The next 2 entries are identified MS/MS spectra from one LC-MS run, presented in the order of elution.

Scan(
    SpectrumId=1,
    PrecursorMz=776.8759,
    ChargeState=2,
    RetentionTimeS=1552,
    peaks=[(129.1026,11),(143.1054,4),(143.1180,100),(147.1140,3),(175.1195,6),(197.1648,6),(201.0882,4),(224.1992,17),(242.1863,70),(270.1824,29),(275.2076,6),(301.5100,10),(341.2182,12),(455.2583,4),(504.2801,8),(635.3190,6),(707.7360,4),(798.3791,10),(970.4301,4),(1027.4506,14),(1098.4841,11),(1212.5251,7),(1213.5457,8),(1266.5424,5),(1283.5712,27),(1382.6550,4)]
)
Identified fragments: {"y1 +K": 147.11, "y2 +K": 275.21, "y5 +GGD": 504.28, "y6 +M": 635.32, "y7 +Y": 798.38, "y9 +GD": 970.43, "y10 +G": 1027.45, "y11 +A": 1098.48, "y12 +N": 1212.53, "y13 +A": 1283.57, "y14 +V": 1382.66, "b2 +(cam)-IV": 270.18, "b3 +A": 341.22, "b4 +N": 455.26, "y1-H2O": 129.10, "y13-NH3": 1266.54, "a1": 143.12, "a2": 242.19}
Matches:
* (cam)-IVANAGGDYMGGDKK 85%
Modified residues: carbamidomethylation on the N-terminus
Chemical formula: C65H105N19O23S
Share of listed intensity explained: 85%
Order not shown by the fragments: G7-D8, G11-D13

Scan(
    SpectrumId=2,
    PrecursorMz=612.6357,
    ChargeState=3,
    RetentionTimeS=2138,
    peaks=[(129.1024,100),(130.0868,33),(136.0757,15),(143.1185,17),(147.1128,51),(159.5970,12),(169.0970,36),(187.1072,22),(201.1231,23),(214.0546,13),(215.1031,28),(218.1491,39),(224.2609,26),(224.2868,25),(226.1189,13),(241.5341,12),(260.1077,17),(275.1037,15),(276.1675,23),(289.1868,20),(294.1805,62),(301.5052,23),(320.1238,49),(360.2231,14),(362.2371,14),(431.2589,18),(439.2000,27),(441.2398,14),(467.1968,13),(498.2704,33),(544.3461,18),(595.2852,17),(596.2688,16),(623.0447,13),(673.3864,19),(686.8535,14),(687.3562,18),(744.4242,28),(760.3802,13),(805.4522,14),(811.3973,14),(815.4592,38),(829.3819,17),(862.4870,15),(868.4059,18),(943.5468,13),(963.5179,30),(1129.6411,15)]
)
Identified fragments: {"y1 +K": 147.11, "y2 +A": 218.15, "y3 +A": 289.19, "y4 +A": 360.22, "y5 +A": 431.26, "y6 +L": 544.35, "y7 +E": 673.39, "y8 +A": 744.42, "y9 +A": 815.46, "y10 +K": 943.55, "y15^2": 686.85, "y16^2 +M(ox)": 760.38, "y18^2 +DT": 868.41, "b2 +VD": 215.10, "y1-H2O": 129.10, "y1-NH3": 130.09, "y2-NH3": 201.12, "a2": 187.11, "y15^2 isotope": 687.36}
Matches:
* VDTM(ox)DGAADKAAELAAAAK via the M+1 peak 99%
Modified residues: oxidation on M4
Chemical formula: C75H127N21O30S
Share of listed intensity explained: 46%
Order not shown by the fragments: D5-D9

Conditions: The sample under study is from Streptomyces peucetius subsp. caesius. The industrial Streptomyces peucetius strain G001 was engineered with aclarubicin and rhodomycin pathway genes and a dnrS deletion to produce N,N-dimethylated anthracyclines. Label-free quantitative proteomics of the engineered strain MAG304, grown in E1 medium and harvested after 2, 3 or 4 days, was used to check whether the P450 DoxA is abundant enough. The digesting enzyme was trypsin. Peptides were fragmented with HCD and the spectra were recorded on Q Exactive HF.